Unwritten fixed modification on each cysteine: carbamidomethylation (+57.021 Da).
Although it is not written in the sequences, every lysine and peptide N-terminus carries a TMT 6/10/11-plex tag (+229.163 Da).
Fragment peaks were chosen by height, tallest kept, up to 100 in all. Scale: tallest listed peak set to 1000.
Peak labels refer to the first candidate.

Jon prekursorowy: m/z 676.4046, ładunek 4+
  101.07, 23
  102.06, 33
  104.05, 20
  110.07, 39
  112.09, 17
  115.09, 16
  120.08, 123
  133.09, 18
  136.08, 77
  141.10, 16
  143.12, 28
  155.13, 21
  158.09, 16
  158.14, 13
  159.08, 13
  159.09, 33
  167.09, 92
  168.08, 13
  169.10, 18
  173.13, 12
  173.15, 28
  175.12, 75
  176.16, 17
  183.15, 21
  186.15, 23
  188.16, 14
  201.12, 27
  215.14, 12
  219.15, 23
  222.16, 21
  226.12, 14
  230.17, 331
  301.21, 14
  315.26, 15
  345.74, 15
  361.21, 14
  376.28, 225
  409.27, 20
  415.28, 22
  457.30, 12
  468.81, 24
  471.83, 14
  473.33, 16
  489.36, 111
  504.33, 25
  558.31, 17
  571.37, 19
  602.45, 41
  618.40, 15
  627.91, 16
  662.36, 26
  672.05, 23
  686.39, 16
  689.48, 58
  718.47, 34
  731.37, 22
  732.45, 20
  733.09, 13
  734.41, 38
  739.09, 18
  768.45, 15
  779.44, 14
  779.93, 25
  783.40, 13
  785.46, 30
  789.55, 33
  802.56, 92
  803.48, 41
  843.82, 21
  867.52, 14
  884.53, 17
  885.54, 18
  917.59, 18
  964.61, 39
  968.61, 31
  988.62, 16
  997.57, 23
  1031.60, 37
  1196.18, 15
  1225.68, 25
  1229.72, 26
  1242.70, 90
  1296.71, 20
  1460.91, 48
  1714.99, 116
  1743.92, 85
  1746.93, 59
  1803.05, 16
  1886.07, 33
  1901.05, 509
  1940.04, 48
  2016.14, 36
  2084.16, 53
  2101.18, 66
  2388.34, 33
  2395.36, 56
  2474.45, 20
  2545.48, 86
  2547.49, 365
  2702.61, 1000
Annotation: 376.28 y(1)+ +K, 489.36 y(2)+ +I, 602.45 y(3)+ +L, 689.48 y(4)+ +S, 802.56 y(5)+ +L, 917.59 y(6)+ +D, 988.62 y(7)+ +A, 1460.91 y(9)+ +KD, 1886.07 y(12)+ +FYD, 361.21 b(1)+ +M, 718.47 b(2)+ +K, 409.27 b(3)++ +V, 964.61 b(4)+ +F, 1242.70 b(6)+ +YD, 1714.99 b(8)+ +KD, 1901.05 b(10)+ +AD, 672.05 b(11)+++ +L, 2101.18 b(12)+ +S, 1225.68 b(6)-NH3+, 2084.16 b(12)-NH3+, 789.55 a(3)+, 2702.61 prec+, 104.05 M immonium, 120.08 F immonium, 136.08 Y immonium, 230.17 cleaved tag
Top candidate: MKVFYDKDADLSLIK [99%]
Modifications: only the fixed ones; Molecular formula: C114[13C]16H212N22[15N]4O32S; Calculated mass: 2701.5900 Da; Error: -0.3 ppm; Share of listed intensity explained: 59%; Backbone bonds with an ion: 12 of 14; Species: Cupriavidus necator; Measured neutral mass: 2701.589 Da

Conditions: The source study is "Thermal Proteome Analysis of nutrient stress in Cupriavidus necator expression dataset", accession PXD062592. The sample originates from Cupriavidus necator H16. Conditions of this sample: strain: H16; material: cells. Cleavage enzyme: trypsin. These spectra were measured on Q Exactive. The peak lists were processed by MaxQuant, which moves fragments of known charge to their 1+ m/z.